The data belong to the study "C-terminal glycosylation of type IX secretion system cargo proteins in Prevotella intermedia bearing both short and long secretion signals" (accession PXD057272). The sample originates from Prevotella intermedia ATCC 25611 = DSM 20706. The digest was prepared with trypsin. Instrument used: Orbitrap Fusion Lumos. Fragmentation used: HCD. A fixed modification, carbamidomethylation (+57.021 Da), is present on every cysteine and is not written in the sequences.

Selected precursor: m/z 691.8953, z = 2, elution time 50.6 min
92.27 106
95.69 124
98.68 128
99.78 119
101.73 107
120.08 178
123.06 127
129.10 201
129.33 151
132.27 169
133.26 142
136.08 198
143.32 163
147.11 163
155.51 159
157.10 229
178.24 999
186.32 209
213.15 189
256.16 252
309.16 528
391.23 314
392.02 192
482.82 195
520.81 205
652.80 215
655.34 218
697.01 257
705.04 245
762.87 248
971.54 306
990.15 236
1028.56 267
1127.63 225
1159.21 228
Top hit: GVVVGPCIPLPFK (99%)
Modified residues: only the fixed ones; Mass error: -2.3 ppm; Cleavages seen: 6 of 12; Stretches of unproven order: G1-V2, P6-L10, P11-F12
Ion assignments: 120.08 -> F immonium, 129.10 -> a2, 147.11 -> y1, 157.10 -> b2, 256.16 -> b3, 391.23 -> y3, 971.54 -> y8, 1028.56 -> y9, 1127.63 -> y10